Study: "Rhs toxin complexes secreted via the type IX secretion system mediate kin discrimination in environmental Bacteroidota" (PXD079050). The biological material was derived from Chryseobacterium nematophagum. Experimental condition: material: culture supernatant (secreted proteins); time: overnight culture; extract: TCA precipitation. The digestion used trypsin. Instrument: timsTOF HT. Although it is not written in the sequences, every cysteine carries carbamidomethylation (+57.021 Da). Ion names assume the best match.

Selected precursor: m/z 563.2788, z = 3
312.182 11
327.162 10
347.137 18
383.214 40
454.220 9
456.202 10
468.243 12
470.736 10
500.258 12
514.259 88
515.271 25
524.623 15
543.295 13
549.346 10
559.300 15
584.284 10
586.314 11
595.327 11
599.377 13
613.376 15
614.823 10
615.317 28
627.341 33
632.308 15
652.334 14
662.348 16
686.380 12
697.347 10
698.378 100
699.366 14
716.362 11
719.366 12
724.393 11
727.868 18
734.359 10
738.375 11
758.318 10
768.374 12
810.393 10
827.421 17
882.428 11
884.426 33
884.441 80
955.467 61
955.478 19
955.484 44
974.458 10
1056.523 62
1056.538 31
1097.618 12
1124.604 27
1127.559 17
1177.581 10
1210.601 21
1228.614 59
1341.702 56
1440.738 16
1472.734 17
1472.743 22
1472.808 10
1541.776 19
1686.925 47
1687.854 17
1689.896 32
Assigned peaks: 312.18 = y2 +HR, 383.21 = y3 +A, 514.26 = y4 +M, 627.34 = y5 +I, 698.38 = y6 +A, 827.42 = y7 +E, 884.44 = y8 +G, 955.48 = y9 +A, 1056.52 = y10 +T, 1127.56 = y11 +A, 1228.61 = y12 +T, 1341.70 = y13 +L, 1472.73 = y14 +M, 347.14 = b3 +SQM, 632.31 = b6 +LTA, 810.39 = y7-NH3, 1210.60 = y12-H2O, 662.35 = y13-H2O++, 727.87 = y14-H2O++
Leading candidate: SQMLTATAGEAIMAHR
Probability correct: 99%
Modified residues: none
Formula: C69H118N22O23S2
Monoisotopic mass: 1686.8182 Da
Matched intensity: 47%
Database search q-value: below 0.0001
Protein: Large ribosomal subunit assembly factor BipA (typA, A0A3M7TIZ1)
Location: 449-464
Organism: Chryseobacterium nematophagum
Residues the ladder does not order: S1-Q2, H15-R16